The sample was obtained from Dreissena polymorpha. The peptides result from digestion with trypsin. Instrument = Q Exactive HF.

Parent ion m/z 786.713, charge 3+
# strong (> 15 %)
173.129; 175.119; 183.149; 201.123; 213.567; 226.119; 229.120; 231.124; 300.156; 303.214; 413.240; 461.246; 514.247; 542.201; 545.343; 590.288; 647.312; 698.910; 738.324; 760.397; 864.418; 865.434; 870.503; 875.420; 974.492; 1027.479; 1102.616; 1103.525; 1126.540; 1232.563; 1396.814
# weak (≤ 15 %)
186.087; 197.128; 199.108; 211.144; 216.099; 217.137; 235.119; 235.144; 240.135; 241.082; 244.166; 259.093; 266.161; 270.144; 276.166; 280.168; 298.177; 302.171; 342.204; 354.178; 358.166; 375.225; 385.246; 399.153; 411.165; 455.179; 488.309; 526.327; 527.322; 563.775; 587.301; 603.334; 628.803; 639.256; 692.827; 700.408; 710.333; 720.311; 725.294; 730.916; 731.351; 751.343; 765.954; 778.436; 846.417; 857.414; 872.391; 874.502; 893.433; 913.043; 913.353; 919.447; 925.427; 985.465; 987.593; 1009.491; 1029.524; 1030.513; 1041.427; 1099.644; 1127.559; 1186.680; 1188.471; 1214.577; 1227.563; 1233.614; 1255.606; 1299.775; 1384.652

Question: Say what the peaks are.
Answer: 175.119 [y1+ +R], 276.166 [y2+ +T], 461.246 [y4+ +GQ], 231.124 [y4++], 590.288 [y5+ +E], 647.312 [y6+ +G], 760.397 [y7+ +L], 875.420 [y8+ +D], 974.492 [y9+ +V], 1103.525 [y10+ +E], 1232.563 [y11+ +E], 266.161 [b2+ +KH], 751.343 [b7+], 864.418 [b8+ +L], 1027.479 [b9+ +Y], 514.247 [b9++], 1126.540 [b10+ +V], 563.775 [b10++], 1255.606 [b11+ +E], 1384.652 [b12+ +E], 692.827 [b12++], 857.414 [y8-H2O+], 1214.577 [y11-H2O+], 846.417 [b8-H2O+], 1009.491 [b9-H2O+], 173.129 [SL-CO internal], 186.087 [GQ internal], 201.123 [SL internal], 229.120 [VE internal], 235.119 [HP internal], 241.082 [EE-H2O internal], 259.093 [EE internal], 300.156 [LGE internal], 399.153 [PDAD internal]

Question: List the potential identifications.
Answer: KHPDADSLYVEEVDLGEGQTR (99%)
Likely co-fragmented peptide: LTEKDLLTDIREK [z=2] - 545.343 [y4+], 587.301 [b5+], 874.502 [y7+], 1102.616 [y9+]